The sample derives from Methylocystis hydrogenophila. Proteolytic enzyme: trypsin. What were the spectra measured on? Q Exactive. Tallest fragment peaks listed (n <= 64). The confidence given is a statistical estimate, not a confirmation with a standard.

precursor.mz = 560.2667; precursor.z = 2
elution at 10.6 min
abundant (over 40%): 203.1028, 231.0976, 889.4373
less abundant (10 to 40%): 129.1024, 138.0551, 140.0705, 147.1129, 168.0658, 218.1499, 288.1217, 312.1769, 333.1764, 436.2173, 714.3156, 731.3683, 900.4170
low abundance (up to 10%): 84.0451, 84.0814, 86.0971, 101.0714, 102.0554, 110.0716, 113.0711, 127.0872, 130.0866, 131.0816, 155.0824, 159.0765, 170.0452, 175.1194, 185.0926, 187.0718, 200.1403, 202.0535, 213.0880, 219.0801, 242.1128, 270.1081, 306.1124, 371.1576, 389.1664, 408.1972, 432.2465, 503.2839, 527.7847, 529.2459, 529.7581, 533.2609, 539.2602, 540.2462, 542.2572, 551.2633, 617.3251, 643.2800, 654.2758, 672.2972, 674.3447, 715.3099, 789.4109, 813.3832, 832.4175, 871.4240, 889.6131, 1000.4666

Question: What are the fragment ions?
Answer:
m/z 147.1129: y(1)
m/z 218.1499: y(2)
m/z 333.1764: y(3)
m/z 432.2465: y(4)
m/z 503.2839: y(5)
m/z 617.3251: y(6)
m/z 674.3447: y(7)
m/z 731.3683: y(8)
m/z 832.4175: y(9)
m/z 889.4373: y(10)
m/z 231.0976: b(2)
m/z 288.1217: b(3)
m/z 389.1664: b(4)
m/z 129.1024: y(1)-18
m/z 130.0866: y(1)-17
m/z 200.1403: y(2)-18
m/z 408.1972: y(9)-17(2+)
m/z 871.4240: y(10)-18
m/z 436.2173: y(10)-18(2+)
m/z 1000.4666: y(11)-18
m/z 213.0880: b(2)-18
m/z 270.1081: b(3)-18
m/z 371.1576: b(4)-18
m/z 203.1028: a(2)
m/z 551.2633: precursor-18(2+)
m/z 131.0816: int GT-28
m/z 159.0765: int GT
m/z 187.0718: int EG
m/z 84.0451: Imm-E-18
m/z 84.0814: Imm-K-17
m/z 102.0554: Imm-E

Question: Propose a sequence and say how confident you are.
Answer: TEGTGGNAVDAK
Confidence: firm
Likely interfering peptide: AM(+15.99)SVASEDHR/2 at m/z 559.75, with y(1) 175.1194, b(2) 219.0801, b(3) 306.1124, y(2) 312.1769, y(5) 643.2800, y(6) 714.3156, y(7) 813.3832, y(8) 900.4170